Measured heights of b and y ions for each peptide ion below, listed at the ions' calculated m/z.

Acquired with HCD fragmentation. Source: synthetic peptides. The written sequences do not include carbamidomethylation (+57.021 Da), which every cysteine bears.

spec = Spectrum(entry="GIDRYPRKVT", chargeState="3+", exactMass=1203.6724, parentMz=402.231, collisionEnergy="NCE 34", productMz=[493.780, 120.066, 517.791, 429.733, 460.277, 171.113, 442.241, 600.383, 543.314, 605.304, 286.140, 574.333, 219.134, 763.446, 347.229, 221.624, 300.695, 858.458, 303.156, 702.357, 252.169, 986.553], intensity=[100, 51, 32, 18, 17, 12, 10, 7, 7, 4, 3, 3, 3, 2, 2, 1, 1, 1, 1, 1, 1, 1], annotation=["b8++", "y1+", "y8++", "b7++", "y7++", "b2+", "b4+", "y5+", "b9++", "b5+", "b3+", "y9++", "y2+", "y6+", "y3+", "b4++", "y5++", "b7+", "b5++", "b6+", "y4++", "b8+"])

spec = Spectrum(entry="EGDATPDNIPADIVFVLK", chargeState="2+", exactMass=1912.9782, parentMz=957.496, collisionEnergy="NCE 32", productMz=[1001.603, 1440.810, 302.098, 506.334, 474.183, 260.197, 718.486, 605.402, 373.135, 1114.687, 1228.730, 359.265, 147.113, 720.909, 187.071, 913.390, 904.550, 1343.757, 833.513, 771.432, 1541.857, 800.306, 1196.507, 501.305, 557.847], intensity=[100, 51, 19, 17, 14, 12, 9, 9, 8, 7, 7, 6, 6, 6, 5, 4, 4, 3, 3, 2, 2, 2, 1, 1, 1], annotation=["y9+", "y13+", "b3+", "y4+", "b5+", "y2+", "y6+", "y5+", "b4+", "y10+", "y11+", "y3+", "y1+", "y13++", "b2+", "b9+", "y8+", "y12+", "y7+", "y14++", "y14+", "b8+", "b12+", "y9++", "y10++"])

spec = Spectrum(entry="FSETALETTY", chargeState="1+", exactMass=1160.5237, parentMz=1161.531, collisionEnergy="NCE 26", productMz=[778.362, 649.319, 536.235, 879.409, 980.457, 626.303, 465.198, 384.177, 513.219, 364.150, 283.129, 697.340, 927.431], intensity=[100, 93, 79, 57, 33, 30, 23, 22, 14, 12, 9, 8, 6], annotation=["b7+", "b6+", "b5+", "b8+", "b9+", "y5+", "b4+", "y3+", "y4+", "b3+", "y2+", "y6+", "y8+"])

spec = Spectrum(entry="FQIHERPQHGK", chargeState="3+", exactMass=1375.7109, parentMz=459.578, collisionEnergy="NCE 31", productMz=[551.299, 494.757, 276.134, 615.329, 204.134, 426.228, 147.113, 851.448, 566.305, 341.193, 722.406, 988.507, 587.299, 361.706, 389.218, 406.214, 1036.532], intensity=[100, 60, 37, 22, 13, 11, 7, 7, 5, 5, 4, 3, 3, 2, 2, 2, 1], annotation=["y9++", "y8++", "b2+", "y10++", "y2+", "y7++", "y1+", "y7+", "y5+", "y3+", "y6+", "y8+", "b9++", "y6++", "b3+", "b6++", "b8+"])

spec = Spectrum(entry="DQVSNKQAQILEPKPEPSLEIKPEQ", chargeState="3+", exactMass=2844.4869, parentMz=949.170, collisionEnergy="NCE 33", productMz=[373.172, 244.093, 501.267, 147.076, 343.161, 1266.658, 1040.562, 999.485, 746.406, 520.785, 500.246, 871.427, 800.390, 276.119, 614.351, 1354.696, 1112.569, 430.193, 1116.579, 633.832, 943.509, 1023.560, 556.788, 672.331, 1225.654, 995.516, 743.393, 1237.168, 1491.805, 1087.589, 1173.121, 867.470, 1208.658, 856.477, 544.236, 697.880, 1052.058, 436.217, 1252.174, 1151.636, 924.012], intensity=[100, 65, 25, 22, 16, 13, 11, 10, 10, 10, 9, 8, 8, 8, 7, 5, 5, 5, 5, 4, 4, 4, 4, 3, 3, 3, 3, 3, 3, 2, 2, 2, 2, 2, 2, 2, 1, 1, 1, 1, 1], annotation=["y3+", "b2+", "y4+", "y1+", "b3+", "y11+", "y9+", "b9+", "y13++", "y9++", "b9++", "b8+", "b7+", "y2+", "y5+", "b12+", "b10+", "b4+", "b20++", "y11++", "y8+", "y18++", "b10++", "b6+", "b11+", "b18++", "y6+", "b22++", "y13+", "y19++", "b21++", "y15++", "y21++", "y7+", "b5+", "y12++", "b19++", "b8++", "y22++", "y20++", "y16++"])

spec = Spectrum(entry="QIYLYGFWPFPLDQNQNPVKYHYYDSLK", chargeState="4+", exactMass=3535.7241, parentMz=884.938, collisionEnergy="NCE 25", productMz=[1111.547, 885.451, 1233.608, 741.367, 822.741, 1071.530, 1185.082, 884.768, 1006.479, 242.150, 405.213, 948.966, 347.229, 1063.021, 790.390, 1225.121, 925.441, 738.382, 518.297, 1088.505, 625.319, 681.361, 1216.600, 706.864, 1326.648, 788.383, 1412.704, 1412.721, 147.113, 1168.583, 608.803, 1315.651, 1315.668], intensity=[100, 87, 61, 44, 28, 16, 13, 12, 12, 11, 9, 9, 7, 7, 6, 6, 5, 5, 5, 4, 4, 4, 3, 3, 3, 3, 3, 3, 2, 2, 2, 2, 2], annotation=["y18++", "b7+", "y20++", "y18+++", "y20+++", "b8+", "y19++", "y21+++", "y16++", "b2+", "b3+", "y15++", "y3+", "y17++", "y19+++", "b20++", "y7+", "b6+", "b4+", "y8+", "y5+", "b5+", "y9+", "y11++", "y21++", "y6+", "b11+", "y11+", "y1+", "b9+", "y9++", "b10+", "y10+"])

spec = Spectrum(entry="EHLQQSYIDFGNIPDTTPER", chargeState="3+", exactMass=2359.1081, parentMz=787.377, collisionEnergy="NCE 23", productMz=[815.389, 773.370, 408.198, 716.828, 1114.516, 999.489, 401.214, 886.405, 1432.649, 659.807, 603.310, 1545.733, 557.762, 1099.538, 631.296, 718.337, 928.473, 464.740, 1042.516, 502.262, 1318.606, 723.342, 636.310, 1261.585, 1361.633, 508.251, 500.248, 267.109, 175.119, 623.807, 443.706, 1246.606, 681.320, 929.934, 380.193], intensity=[100, 35, 30, 17, 7, 7, 6, 5, 5, 5, 5, 4, 4, 3, 3, 3, 3, 3, 3, 2, 2, 2, 2, 2, 2, 2, 1, 1, 1, 1, 1, 1, 1, 1, 1], annotation=["y7+", "b13++", "y7++", "b12++", "b9+", "b8+", "y3+", "b7+", "b12+", "b11++", "y5+", "b13+", "b9++", "y10+", "b10++", "y6+", "y8+", "y8++", "y9+", "y4+", "b11+", "b6+", "b5+", "b10+", "y12+", "b4+", "b8++", "b2+", "y1+", "y11++", "b7++", "y11+", "y12++", "b16++", "b3+"])

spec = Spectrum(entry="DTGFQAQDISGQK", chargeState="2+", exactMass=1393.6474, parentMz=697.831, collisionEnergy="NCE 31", productMz=[846.432, 419.225, 974.490, 775.394, 647.336, 274.103, 147.113, 332.193, 217.082, 421.172, 532.309, 1178.580, 1121.559, 549.230, 275.171], intensity=[100, 50, 45, 42, 28, 27, 20, 20, 19, 19, 19, 19, 9, 6, 6], annotation=["y8+", "y4+", "y9+", "y7+", "y6+", "b3+", "y1+", "y3+", "b2+", "b4+", "y5+", "y11+", "y10+", "b5+", "y2+"])